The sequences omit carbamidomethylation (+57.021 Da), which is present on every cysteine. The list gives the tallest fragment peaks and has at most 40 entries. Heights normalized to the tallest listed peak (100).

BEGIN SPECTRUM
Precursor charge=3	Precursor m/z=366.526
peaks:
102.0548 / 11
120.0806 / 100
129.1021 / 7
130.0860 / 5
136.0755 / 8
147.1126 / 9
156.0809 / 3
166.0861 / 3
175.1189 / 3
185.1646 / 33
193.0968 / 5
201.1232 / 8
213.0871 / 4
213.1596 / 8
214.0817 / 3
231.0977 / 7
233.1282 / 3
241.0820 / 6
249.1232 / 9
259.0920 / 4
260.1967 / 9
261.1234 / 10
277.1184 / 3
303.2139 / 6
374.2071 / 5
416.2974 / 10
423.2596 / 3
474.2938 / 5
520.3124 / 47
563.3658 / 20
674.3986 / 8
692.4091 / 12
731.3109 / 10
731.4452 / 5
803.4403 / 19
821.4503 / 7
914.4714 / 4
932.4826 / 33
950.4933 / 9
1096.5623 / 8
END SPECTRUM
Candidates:
* FEEEFLRK, high, 99%
Modified residues: none
Monoisotopic mass: 1096.5553 Da
Backbone bonds with an ion: 7 of 7
Precursor neutral mass: 1096.556 Da
Fragment annotation:
120.0806,imm. F
932.4826,y7-H2O+
563.3658,y4+
803.4403,y6-H2O+
692.4091,y5+
102.0548,imm. E
416.2974,y3+
147.1126,y1+
950.4933,y7+
249.1232,a2+
674.3986,y5-H2O+
231.0977,internal-EE-CO
821.4503,y6+
129.1021,y1-H2O+
241.0820,internal-EE-H2O
303.2139,y2+
130.0860,y1-NH3+
259.0920,internal-EE
277.1184,b2+

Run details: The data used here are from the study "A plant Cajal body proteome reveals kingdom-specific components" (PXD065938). The specimen is from Nicotiana benthamiana. The digesting enzyme was trypsin. Multiply charged fragments may be listed at their singly charged m/z, since the data were charge-deconvoluted.